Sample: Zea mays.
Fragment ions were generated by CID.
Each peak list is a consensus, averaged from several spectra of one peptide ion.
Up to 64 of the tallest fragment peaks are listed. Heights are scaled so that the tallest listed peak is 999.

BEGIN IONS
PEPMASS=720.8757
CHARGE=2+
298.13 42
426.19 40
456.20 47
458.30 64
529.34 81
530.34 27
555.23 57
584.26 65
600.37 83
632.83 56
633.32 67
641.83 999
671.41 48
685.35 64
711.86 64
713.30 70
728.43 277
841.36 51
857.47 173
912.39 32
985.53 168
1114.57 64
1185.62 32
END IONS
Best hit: ASPAEQEGAAAGLLR
Match confidence: 99%
Runners-up: none found
Calculated mass: 1439.7369 Da
Order taken from the database: G12-R15
Matched peaks: {"298.13": "PAE internal", "426.19": "PAEQ internal", "456.20": "b5+", "458.30": "y4+", "529.34": "y5+", "530.34": "y5+ M+1", "555.23": "PAEQE internal", "584.26": "b6+", "600.37": "y6+", "632.83": "y13-H2O++", "633.32": "y13-NH3++", "641.83": "y13++", "671.41": "y7+", "685.35": "y14++", "711.86": "prec-H2O++", "713.30": "b7+", "728.43": "y8+", "841.36": "b9+", "857.47": "y9+", "912.39": "b10+", "985.53": "y10+", "1114.57": "y11+", "1185.62": "y12+"}